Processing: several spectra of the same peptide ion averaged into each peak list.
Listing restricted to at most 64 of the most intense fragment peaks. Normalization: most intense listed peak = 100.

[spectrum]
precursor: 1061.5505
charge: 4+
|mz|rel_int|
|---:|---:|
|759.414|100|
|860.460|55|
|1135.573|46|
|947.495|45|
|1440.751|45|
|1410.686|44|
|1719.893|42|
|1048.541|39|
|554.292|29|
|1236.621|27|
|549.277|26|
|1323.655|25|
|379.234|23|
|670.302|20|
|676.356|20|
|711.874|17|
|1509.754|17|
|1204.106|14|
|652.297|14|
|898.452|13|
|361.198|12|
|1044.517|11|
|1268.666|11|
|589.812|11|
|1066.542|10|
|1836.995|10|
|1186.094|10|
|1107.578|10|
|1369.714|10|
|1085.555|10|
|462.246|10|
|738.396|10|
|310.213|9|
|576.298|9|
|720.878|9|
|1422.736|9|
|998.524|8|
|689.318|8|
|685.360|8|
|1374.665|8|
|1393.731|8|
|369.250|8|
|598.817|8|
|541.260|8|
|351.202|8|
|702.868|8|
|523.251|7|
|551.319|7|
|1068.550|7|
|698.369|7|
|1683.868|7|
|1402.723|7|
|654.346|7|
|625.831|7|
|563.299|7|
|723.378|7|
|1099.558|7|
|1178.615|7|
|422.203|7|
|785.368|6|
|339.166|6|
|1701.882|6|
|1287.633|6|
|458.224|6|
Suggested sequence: MLPNNKPTATTVTAPVTVPTASTTEPIVSSTSTSTPISTWR, 0.90
PTMs: none | Molecular formula: C184H304N48O64S | Calculated mass: 4242.1730 Da | Intensity explained: 68% | Backbone bonds with an ion: 19 of 40
Peak annotations: 310.21 = internal PIV; 361.20 = y2; 458.22 = internal PTAST; 462.25 = y3; 549.28 = y4; 576.30 = b11-18^2; 625.83 = b12-18^2; 676.36 = b13-18^2; 685.36 = b13^2; 698.37 = b6; 711.87 = b14-18^2; 720.88 = b14^2; 759.41 = y6; 860.46 = y7; 947.50 = y8; 1048.54 = y9; 1068.55 = b10; 1135.57 = y10; 1204.11 = y23^2; 1236.62 = y11; 1268.67 = b12; 1323.66 = y12; 1369.71 = b13; 1410.69 = y13; 1422.74 = b14-18; 1440.75 = b14; 1509.75 = y14; 1701.88 = y16-18; 1719.89 = y16; 1837.00 = b18

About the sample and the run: Sample source (organism): Escherichia coli. Fragmentation by HCD.